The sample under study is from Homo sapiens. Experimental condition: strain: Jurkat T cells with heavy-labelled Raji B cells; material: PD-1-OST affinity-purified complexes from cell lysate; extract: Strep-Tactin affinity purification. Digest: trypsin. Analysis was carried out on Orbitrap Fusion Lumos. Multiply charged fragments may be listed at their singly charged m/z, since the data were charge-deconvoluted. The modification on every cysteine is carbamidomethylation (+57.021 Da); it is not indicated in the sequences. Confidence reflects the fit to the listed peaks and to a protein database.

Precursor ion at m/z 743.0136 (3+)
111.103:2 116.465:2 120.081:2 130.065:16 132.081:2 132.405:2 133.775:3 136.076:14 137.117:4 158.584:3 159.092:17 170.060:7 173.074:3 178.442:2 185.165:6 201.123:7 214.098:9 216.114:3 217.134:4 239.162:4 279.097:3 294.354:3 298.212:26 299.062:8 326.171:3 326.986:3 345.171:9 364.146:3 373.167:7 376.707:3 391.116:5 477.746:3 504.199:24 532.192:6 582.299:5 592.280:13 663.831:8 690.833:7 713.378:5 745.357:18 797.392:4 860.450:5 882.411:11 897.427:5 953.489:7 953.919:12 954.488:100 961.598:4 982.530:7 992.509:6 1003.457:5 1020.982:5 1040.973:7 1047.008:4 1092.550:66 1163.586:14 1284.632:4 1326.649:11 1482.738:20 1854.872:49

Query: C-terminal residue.
Residue: arginine (R).

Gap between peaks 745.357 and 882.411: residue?
Gap 137.054: histidine (H), residue mass 137.059.

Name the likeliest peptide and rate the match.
{"WWDEQGVYAPLHSMNDLR(+10)": 0.99}

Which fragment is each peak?
y2: 298.212
y6: 745.357
y7: 882.411
y9: 1092.550
y10: 1163.586
y10^2: 582.299
y11: 1326.649
y11^2: 663.831
y13: 1482.738
y16: 1854.872
y17^2: 1020.982
b2: 373.167
y14-NH3^2: 797.392
a2: 345.171
Y immonium: 136.076
W immonium: 159.092

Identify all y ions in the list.
y2, y6, y7, y9, y10, y11, y13, y16 and y17.

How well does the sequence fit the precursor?
A theoretical m/z of 743.0137 puts the error at -0.1 ppm.

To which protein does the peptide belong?
Ubiquinone biosynthesis O-methyltransferase, mitochondrial (COQ3, Q9NZJ6), residues 107 to 124.

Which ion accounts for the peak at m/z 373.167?
Ion: b2. m/z: 373.167. Corresponds to the first 2 residues (WW), charge 1+.